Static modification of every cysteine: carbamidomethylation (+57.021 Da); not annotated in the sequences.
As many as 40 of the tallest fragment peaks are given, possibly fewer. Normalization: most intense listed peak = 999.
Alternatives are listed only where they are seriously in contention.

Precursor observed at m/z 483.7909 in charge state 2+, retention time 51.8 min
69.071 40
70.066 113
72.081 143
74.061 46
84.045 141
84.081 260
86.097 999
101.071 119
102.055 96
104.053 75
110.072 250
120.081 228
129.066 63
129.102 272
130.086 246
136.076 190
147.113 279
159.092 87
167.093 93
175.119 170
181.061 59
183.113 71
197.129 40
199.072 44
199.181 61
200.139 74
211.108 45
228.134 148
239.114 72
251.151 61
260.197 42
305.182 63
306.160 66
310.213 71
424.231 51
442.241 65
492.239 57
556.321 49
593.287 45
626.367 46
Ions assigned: 147.113 y1 +K; 305.182 y3 +TG; 442.241 y4 +H; 626.367 y6 +AI; 228.134 b2 +IN; 129.102 y1-H2O; 130.086 y1-NH3; 424.231 y4-H2O; 211.108 b2-NH3; 200.139 a2; 239.114 int. HT; 251.151 int. IH; 74.061 imm. T; 84.081 imm. K-NH3; 86.097 imm. L/I; 110.072 imm. H
Ranking:
* INIAIHTGK (near certain, 99%)
Calculated mass: 965.5658 Da | Share of listed intensity explained: 58% | Bonds covered: 5 of 8 | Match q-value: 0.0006 | Source protein: Small ribosomal subunit protein uS3 (rpsC, P66552) | Location: 63-71 | Protein's organism: Staphylococcus aureus

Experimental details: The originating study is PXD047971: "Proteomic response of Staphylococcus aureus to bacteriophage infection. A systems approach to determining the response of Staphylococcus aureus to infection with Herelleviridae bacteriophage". This one is from Staphylococcus aureus. The study asks how a phage-resistant clinical Staphylococcus aureus strain of sequence type 239 responds to infection with a Herelleviridae phage. Exponential cultures were either infected with phage vB_SauM-515A1 at MOI 10 or left uninfected for 30 min, in three biological replicates, and analysed by proteomics alongside transcriptomics. The protein sample was treated with trypsin for digestion. Spectrometer: Q Exactive HF.